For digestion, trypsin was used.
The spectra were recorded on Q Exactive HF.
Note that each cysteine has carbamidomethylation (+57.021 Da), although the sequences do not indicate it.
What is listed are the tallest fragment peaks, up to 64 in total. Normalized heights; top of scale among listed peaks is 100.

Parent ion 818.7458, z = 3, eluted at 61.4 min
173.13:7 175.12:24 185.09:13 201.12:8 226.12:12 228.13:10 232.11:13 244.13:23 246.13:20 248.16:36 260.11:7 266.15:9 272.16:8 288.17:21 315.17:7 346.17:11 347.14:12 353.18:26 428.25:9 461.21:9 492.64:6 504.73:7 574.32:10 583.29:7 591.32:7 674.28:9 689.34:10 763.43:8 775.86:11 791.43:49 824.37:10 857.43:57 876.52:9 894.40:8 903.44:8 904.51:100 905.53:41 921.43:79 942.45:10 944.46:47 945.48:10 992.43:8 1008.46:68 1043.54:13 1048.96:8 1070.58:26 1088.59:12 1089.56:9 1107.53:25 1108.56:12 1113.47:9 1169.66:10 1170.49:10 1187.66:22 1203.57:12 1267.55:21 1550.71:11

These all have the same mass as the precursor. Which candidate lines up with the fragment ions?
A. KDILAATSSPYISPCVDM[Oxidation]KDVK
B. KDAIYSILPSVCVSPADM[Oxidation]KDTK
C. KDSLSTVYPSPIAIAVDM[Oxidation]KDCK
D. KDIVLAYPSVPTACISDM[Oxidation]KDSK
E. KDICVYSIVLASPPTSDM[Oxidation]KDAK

Candidate B. Per candidate, the matched b and y ions number 2 for A, 18 for B, 1 for C, 1 for D and 3 for E.

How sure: 99%
Ions assigned: 904.51 is b8, 921.43 is y8, 1008.46 is y9, 857.43 is y8-CH4SO, 791.43 is b7, 944.46 is y9-CH4SO, 248.16 is y2, 1070.58 is b10-H2O, 1107.53 is y10, 244.13 is b2, 1187.66 is b11, 1267.55 is y11, 232.11 is int. VC-CO, 1043.54 is y10-CH4SO, 185.09 is int. PS, 1203.57 is y11-CH4SO, 226.12 is b2-H2O, 1088.59 is b10, 347.14 is int. SVC, 775.86 is y14++, 1550.71 is y14, 574.32 is y5-CH4SO, 689.34 is y6-CH4SO, 1169.66 is b11-H2O, 824.37 is y7, 876.52 is a8, 428.25 is b4, 461.21 is y8++, 674.28 is int. PADM[Oxidation]KD, 201.12 is int. SI, 763.43 is a7, 173.13 is int. SI-CO, 260.11 is int. VC, 315.17 is b3, 591.32 is b5, 504.73 is y9++